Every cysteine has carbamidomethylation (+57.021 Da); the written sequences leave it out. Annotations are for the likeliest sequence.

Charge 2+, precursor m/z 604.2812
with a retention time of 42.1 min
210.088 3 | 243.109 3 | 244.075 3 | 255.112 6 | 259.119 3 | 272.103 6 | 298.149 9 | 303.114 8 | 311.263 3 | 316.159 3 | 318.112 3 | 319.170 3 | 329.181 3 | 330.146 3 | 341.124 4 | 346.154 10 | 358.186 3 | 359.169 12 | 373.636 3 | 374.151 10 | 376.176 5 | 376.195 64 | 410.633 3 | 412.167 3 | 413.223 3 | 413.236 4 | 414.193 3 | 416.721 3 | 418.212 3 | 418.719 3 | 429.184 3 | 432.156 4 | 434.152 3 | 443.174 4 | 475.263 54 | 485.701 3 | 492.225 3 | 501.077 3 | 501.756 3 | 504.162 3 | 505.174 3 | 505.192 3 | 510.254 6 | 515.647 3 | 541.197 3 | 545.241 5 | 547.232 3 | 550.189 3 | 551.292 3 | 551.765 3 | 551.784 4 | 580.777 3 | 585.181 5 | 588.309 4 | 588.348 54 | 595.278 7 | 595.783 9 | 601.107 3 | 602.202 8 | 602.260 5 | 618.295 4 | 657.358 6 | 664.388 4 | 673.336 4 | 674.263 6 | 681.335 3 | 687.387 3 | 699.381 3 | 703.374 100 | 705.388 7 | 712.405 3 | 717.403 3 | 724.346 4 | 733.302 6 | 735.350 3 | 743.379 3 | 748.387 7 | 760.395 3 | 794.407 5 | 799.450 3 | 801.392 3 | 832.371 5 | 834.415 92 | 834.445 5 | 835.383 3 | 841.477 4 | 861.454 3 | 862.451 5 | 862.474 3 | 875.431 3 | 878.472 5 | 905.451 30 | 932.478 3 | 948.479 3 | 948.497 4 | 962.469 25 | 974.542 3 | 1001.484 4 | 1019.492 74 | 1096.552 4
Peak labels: y3 at 319.170, y4 at 376.195, y5 at 475.263, y6 at 588.348, y7 at 703.374, y8 at 834.415, y9 at 905.451, y10 at 962.469, y11 at 1019.492, y11(2+) at 510.254, b4 at 303.114, b5 at 374.151, b6 at 505.192, b8 at 733.302, b9 at 832.371, y4-H2O at 358.186, y4-NH3 at 359.169, y11-H2O at 1001.484, b7-H2O at 602.202, a5 at 346.154, p-H2O(2+) at 595.278, internal-AMD at 318.112, p-H2O(2+)+i at 595.783
Assignment: GMGGAMDLVGSGR [0.99]
Modifications: none | Formula: C47H82N16O17S2 | Matched intensity: 68% | Cleavages seen: 9 of 12 | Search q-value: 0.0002 | Precursor neutral mass: 1206.548 Da | Residues whose order the peaks leave open: G1-M2, S11-R13

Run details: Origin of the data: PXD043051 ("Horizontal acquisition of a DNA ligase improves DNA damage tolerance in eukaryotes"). Taxon: Adineta vaga. Sample details: material: whole animal soluble protein extract. Protein cleavage by trypsin. The mass spectrometer used for acquisition was timsTOF Pro.